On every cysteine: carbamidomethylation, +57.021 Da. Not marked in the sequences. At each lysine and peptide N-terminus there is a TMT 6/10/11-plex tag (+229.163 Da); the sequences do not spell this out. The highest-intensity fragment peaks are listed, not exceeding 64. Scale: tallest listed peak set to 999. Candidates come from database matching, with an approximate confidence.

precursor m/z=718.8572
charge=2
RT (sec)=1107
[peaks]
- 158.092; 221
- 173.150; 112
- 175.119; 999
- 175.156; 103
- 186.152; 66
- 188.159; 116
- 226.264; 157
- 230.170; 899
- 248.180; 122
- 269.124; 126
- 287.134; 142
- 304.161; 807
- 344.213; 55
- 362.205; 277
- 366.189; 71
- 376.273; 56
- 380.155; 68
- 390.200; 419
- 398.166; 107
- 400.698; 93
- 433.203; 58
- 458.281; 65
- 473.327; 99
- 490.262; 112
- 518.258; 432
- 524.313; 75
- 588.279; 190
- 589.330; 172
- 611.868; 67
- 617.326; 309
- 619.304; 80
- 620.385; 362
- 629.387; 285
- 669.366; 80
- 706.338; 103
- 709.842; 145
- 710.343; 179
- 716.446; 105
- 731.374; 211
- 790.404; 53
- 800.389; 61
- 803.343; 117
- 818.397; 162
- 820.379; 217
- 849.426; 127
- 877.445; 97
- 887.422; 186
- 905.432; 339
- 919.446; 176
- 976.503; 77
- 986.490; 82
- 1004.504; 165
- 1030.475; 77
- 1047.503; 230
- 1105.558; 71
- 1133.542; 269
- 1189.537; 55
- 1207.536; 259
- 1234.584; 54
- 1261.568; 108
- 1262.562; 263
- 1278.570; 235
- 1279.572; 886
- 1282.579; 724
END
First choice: CQVNSSVEER 90%
Monoisotopic mass: 1435.6928 Da; Mass error: +4.9 ppm; Intensity explained: 59%; Bonds covered: 9 of 9; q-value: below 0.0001; Protein match: Anillin (ANLN, Q9NQW6); Location: 978-987
Fragment annotation: 175.119 -> y1, 230.170 -> whole tag, 304.161 -> y2, 518.258 -> b2, 390.200 -> b1, 905.432 -> b6, 617.326 -> b3, 362.205 -> a1, 1133.542 -> b8, 1047.503 -> y9, 158.092 -> y1-NH3, 820.379 -> y7, 731.374 -> b4, 887.422 -> b6-H2O, 710.343 -> precursor-NH3(2+), 919.446 -> y8, 589.330 -> a3, 1004.504 -> b7, 818.397 -> b5, 709.842 -> precursor-H2O(2+), 287.134 -> y2-NH3, 803.343 -> y7-NH3, 490.262 -> a2, 706.338 -> y6, 986.490 -> b7-H2O, 619.304 -> y5, 976.503 -> a7, 1030.475 -> y9-NH3, 800.389 -> b5-H2O, 433.203 -> y3, 790.404 -> a5

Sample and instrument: In terms of species, the sample is from Homo sapiens. Experimental condition: strain: SaOS-2; material: osteosarcoma cells; tmt mix: MST4 overexpression and empty vector control, three replicates each. Digested with trypsin. Measured on Orbitrap Fusion (HCD).